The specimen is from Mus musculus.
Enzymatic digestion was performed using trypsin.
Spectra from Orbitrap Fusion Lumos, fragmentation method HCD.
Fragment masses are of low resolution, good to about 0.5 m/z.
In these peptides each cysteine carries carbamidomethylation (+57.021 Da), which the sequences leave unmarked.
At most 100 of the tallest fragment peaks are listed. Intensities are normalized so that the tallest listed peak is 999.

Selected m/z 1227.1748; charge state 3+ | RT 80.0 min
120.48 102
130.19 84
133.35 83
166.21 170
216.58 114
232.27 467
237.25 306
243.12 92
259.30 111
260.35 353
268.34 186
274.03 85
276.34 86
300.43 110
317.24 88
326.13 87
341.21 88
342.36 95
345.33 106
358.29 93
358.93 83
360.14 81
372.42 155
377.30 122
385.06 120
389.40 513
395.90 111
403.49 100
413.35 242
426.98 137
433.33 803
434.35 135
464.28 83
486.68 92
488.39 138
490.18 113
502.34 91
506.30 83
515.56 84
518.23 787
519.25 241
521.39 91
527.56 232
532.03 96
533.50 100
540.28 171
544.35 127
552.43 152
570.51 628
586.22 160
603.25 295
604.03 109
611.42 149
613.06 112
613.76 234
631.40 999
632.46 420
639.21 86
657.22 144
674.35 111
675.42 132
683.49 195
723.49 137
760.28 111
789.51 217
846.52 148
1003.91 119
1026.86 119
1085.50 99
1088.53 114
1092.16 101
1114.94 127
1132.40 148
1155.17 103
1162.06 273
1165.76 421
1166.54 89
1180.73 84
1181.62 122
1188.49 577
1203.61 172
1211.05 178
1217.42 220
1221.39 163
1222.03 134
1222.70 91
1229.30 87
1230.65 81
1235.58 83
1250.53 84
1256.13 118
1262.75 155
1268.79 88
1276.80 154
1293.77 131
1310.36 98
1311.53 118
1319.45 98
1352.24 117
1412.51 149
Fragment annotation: y1+ = 166.21; a2+ = 232.27; y2+ = 237.25; b2+ = 260.35; y6++ = 342.36; b3+ = 389.40; y4+ = 433.33; y4+ M+1 = 434.35; b4+ = 518.23; b4+ M+1 = 519.25; y5-H2O+ = 552.43; y5+ = 570.51; b5+ = 631.40; b5+ M+1 = 632.46; y6+ = 683.49; y7+ = 846.52; y22++ = 1188.49; precursor-H2O+++ = 1221.39; y11+ = 1293.77; y24++ = 1319.45; b24++ = 1352.24; y25++ = 1412.51
Proposed peptide: CVEELPEWNFDGSSTFQSEGSNSDMYLHPVAM(+15.99) (fairly high, 90%)
Mods: oxidation on M32; Formula: C158H227N39O57S3; From protein: Glutamine synthetase (Glul, P15105); Residues: 53-84; Taxon: Mus musculus; Observed mass: 3678.503 Da; Stretches of unproven order: C1-V2, P6-E7, N9-F10, D11-S21, N22-D24, P29-V30